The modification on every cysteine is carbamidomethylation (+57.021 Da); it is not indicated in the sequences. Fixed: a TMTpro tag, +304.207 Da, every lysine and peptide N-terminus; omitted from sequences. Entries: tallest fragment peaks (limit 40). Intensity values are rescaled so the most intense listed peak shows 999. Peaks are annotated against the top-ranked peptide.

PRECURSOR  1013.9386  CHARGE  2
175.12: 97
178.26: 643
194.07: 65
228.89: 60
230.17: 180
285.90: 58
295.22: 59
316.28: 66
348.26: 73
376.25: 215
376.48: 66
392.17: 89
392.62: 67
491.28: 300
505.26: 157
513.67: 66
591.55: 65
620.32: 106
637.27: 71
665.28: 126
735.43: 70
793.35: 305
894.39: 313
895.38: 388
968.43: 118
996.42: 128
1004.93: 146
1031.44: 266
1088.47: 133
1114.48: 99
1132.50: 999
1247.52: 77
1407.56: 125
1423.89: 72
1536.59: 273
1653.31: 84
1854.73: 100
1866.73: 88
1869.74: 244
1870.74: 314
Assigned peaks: 175.12 [y1+]; 392.17 [y3+]; 505.26 [y4+]; 665.28 [y5+]; 793.35 [y7+]; 894.39 [y8+]; 1031.44 [y9+]; 1132.50 [y10+]; 1247.52 [y11+]; 1407.56 [y12+]; 1536.59 [y13+]; 376.25 [b1+]; 491.28 [b2+]; 620.32 [b3+]; 895.38 [b5+]; 996.42 [b6+]; 1114.48 [y10-H2O+]; 637.27 [b9-H2O++]; 348.26 [a1+]; 968.43 [a6+]; 1004.93 [precursor-H2O++]
Interpretation: ADECDTHTGACLGCR
Match confidence: 0.99
Modified residues: only the fixed ones
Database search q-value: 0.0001
Protein match: Laminin subunit beta-2 (Lamb2, Q61292)
Species: Mus musculus
Measured neutral mass: 2025.863 Da

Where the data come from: The material is from Mus musculus. Sample conditions: material: heart. The enzyme used for digestion was trypsin. Spectra were acquired by HCD fragmentation; the instrument was Orbitrap Fusion Lumos.